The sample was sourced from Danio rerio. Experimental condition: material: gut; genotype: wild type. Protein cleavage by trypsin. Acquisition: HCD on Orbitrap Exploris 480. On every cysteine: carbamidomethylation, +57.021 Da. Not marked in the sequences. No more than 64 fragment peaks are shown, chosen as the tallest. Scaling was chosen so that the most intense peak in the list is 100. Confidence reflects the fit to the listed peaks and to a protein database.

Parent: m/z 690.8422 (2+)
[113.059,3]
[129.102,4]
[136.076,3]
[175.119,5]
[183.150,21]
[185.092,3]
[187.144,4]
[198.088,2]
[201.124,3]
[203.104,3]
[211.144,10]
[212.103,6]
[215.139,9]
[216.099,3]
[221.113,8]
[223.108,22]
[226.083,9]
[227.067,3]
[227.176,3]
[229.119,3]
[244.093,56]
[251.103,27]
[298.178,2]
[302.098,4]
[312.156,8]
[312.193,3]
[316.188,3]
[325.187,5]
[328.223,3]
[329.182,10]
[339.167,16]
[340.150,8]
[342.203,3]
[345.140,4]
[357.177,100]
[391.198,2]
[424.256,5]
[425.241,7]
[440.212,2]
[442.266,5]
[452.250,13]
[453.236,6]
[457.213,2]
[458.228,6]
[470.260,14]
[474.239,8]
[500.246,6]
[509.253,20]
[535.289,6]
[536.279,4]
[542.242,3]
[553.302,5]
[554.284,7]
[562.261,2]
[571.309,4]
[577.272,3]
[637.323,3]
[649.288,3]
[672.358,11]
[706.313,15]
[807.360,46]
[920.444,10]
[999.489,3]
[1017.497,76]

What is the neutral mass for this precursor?
The calculation (m/z − 1.00728) × 2 returns 1379.670 Da.

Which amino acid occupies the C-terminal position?
Arginine, i.e. R.

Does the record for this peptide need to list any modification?
No modification to report.

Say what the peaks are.
mz,ion
1017.497,y10
807.360,y8
251.103,b2
223.108,a2
509.253,y10²⁺
706.313,y7
920.444,y9
500.246,y10-H2O²⁺
175.119,y1
649.288,y6
999.489,y10-H2O
136.076,immonium Y
312.193,int(PIT)
562.261,y5
391.198,y3

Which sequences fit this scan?
SYIPITGSGNTDR (prob. 99%)

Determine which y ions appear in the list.
y1, y3, y5, y6, y7, y8, y9 and y10.

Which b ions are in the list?
b2.

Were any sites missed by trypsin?
No site was missed.

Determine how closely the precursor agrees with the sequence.
The calculated m/z is 690.8413, so the error is +1.3 ppm.